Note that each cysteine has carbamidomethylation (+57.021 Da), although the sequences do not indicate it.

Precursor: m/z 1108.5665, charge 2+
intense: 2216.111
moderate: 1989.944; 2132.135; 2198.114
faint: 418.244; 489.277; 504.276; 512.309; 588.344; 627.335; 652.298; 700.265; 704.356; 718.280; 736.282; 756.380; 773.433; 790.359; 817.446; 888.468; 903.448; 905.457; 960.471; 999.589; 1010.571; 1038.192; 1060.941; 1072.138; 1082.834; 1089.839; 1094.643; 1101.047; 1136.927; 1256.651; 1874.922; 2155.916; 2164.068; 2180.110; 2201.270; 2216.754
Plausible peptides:
- LLDGLDEFGPAAEALEAELSR (confidence 0.99)
Modified residues: none
Theoretical neutral mass: 2215.1008 Da
Share of listed intensity explained: 66%
Bond coverage: 11 of 20
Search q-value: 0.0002
Neutral mass: 2215.118 Da
Identified fragments:
- y4+, 504.276
- b5+, 512.309
- b6+, 627.335
- y6+, 704.356
- b7+, 756.380
- y7+, 817.446
- y8+, 888.468
- b8+, 903.448
- b9+, 960.471
- y12+, 1256.651
- y18+, 1874.922
- y19+, 1989.944
- p+, 2216.111

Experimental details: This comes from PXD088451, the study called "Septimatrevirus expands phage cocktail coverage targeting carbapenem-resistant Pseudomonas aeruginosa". Enzyme: trypsin. The measurements were made on timsTOF HT.